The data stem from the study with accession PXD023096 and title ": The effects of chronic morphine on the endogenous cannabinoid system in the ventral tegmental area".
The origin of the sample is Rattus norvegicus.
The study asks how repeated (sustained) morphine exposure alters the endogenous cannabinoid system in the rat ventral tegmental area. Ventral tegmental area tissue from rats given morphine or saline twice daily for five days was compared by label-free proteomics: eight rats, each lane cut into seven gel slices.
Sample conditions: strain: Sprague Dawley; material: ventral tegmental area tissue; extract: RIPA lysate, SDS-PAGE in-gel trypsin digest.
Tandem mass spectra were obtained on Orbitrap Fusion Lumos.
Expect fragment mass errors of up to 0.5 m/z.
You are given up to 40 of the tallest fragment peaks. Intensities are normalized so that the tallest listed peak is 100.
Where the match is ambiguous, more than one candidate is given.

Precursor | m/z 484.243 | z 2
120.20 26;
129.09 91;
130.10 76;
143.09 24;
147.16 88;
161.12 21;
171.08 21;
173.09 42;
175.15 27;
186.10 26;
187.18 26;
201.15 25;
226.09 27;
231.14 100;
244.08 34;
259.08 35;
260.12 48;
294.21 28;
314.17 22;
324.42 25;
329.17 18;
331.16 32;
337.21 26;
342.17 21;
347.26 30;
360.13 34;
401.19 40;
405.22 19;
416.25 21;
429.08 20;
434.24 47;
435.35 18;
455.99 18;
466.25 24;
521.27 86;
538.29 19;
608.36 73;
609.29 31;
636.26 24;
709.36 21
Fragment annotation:
147.16  y1 +K
260.12  y2 +I
347.26  y3 +S
434.24  y4 +S
521.27  y5 +S
608.36  y6 +S
709.36  y7 +T
259.08  b2 +[Ammonia-loss]-QF
360.13  b3 +T
129.09  y1-H2O
329.17  y3-H2O
416.25  y4-H2O
342.17  b3-H2O
231.14  a2
429.08  b4-H2O or y8^2+
120.20  immonium F
435.35  y4 isotope
609.29  y6 isotope
Candidate sequences:
1) [Ammonia-loss]-QFTSSSSIK (confidence 0.99)
Modifications: ammonia loss on the N-terminus | Chemical formula: C42H66N10O16 | Theoretical neutral mass: 966.4658 Da | Share of listed intensity explained: 56% | Bonds covered: 7 of 8 | Species: Rattus norvegicus